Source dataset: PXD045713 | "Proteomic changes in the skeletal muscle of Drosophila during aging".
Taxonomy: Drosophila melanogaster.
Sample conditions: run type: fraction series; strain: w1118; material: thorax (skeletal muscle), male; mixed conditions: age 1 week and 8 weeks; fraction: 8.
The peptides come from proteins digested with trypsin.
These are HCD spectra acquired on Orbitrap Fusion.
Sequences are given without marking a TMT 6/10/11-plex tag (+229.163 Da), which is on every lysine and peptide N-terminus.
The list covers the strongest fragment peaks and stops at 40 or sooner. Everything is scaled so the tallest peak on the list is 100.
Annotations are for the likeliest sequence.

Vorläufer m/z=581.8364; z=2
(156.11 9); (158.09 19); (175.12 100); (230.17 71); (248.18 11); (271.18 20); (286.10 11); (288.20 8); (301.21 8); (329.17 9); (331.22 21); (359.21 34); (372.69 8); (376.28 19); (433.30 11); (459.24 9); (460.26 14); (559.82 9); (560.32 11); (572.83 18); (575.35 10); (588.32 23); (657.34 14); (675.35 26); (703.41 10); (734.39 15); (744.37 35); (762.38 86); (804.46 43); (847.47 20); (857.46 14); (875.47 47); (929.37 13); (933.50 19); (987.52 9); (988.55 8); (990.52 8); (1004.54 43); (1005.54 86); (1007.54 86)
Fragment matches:
y1-NH3 158.09
y1 175.12
tag ion 230.17
y2-NH3 271.18
y2 288.20
a1 331.22
b1 359.21
b2 460.26
a3 560.32
precursor-H2O 2+ 572.83
y5 575.35
b3 588.32
b4-H2O 657.34
b4 675.35
y6 703.41
a5 734.39
b5-H2O 744.37
b5 762.38
y7 804.46
a6 847.47
b6-H2O 857.46
b6 875.47
b7 988.55
Interpretation: ETQSSLLR (confidence 99%)
Modified residues: only the fixed ones; Formula: C46[13C]4H88N13[15N]O17; Theoretical neutral mass: 1161.6556 Da; Share of listed intensity explained: 64%; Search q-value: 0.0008; Neutral mass: 1161.658 Da